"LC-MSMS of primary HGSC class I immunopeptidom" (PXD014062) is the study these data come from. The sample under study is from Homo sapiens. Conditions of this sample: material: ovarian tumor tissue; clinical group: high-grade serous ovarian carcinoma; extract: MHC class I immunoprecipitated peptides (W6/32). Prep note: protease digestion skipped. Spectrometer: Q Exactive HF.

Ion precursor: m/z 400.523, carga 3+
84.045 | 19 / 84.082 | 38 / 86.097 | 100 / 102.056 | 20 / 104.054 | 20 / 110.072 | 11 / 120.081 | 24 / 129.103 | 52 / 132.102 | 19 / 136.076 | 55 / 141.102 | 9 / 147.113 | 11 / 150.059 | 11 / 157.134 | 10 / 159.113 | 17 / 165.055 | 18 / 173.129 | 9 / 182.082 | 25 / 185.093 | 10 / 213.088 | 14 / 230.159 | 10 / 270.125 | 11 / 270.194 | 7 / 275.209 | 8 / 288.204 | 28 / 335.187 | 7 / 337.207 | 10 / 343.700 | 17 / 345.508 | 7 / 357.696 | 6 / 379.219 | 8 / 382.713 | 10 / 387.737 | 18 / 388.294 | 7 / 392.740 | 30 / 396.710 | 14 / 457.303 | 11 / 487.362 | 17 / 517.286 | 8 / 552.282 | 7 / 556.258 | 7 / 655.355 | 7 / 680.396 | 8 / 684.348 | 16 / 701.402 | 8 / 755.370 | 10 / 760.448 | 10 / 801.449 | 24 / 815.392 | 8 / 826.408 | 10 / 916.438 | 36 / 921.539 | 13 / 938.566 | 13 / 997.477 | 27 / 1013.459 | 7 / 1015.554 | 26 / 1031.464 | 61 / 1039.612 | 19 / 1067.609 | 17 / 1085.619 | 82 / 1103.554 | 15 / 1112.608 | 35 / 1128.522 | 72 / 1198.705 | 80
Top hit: APDTMKRYSM
ID confidence: confident, 99%
Modified residues: none; Elemental formula: C50H82N14O16S2; Explained intensity: 25%; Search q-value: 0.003; Source protein: Tripartite motif-containing protein 29 (TRIM29, Q14134); Organism: Homo sapiens; Measured neutral mass: 1198.547 Da
Marked peaks:
* 150.059 = y1
* 556.258 = y4
* 684.348 = y5
* 815.392 = y6
* 916.438 = y7
* 1031.464 = y8
* 1128.522 = y9
* 1013.459 = y8-H2O
* 141.102 = a2
* 84.082 = imm K-NH3
* 104.054 = imm M
* 136.076 = imm Y